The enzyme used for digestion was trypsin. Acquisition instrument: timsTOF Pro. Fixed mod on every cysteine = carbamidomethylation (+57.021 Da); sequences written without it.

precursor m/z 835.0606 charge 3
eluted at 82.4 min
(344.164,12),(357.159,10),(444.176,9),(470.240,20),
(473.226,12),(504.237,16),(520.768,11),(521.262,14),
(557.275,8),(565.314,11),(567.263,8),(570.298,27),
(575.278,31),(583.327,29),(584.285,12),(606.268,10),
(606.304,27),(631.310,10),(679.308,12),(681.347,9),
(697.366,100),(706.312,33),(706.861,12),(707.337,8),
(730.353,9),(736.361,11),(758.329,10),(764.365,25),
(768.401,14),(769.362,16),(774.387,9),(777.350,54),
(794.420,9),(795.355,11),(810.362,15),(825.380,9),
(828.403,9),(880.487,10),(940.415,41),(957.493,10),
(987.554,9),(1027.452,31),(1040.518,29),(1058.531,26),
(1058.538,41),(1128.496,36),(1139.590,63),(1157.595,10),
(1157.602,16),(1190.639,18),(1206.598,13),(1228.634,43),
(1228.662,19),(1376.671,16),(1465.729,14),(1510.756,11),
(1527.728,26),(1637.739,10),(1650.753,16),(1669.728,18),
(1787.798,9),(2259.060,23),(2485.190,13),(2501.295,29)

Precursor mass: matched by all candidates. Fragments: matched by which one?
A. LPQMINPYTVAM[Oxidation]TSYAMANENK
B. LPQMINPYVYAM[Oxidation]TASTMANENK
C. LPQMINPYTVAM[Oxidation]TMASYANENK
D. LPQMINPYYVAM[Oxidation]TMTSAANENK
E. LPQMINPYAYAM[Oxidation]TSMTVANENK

The answer is A.

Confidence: 0.99
What each peak is:
int. PQM 357.16
b4 470.24
y4 504.24
y5-H2O 557.28
b5-H2O 565.31
y5 575.28
b5 583.33
int. PQMIN 584.29
int. PYTVAM[Oxidation] 679.31
b6 697.37
y6 706.31
y7 777.35
b7 794.42
y8 940.42
b8 957.49
y9 1027.45
b9-H2O 1040.52
b9 1058.53
y10 1128.50
b10-H2O 1139.59
b10 1157.60
b11 1228.63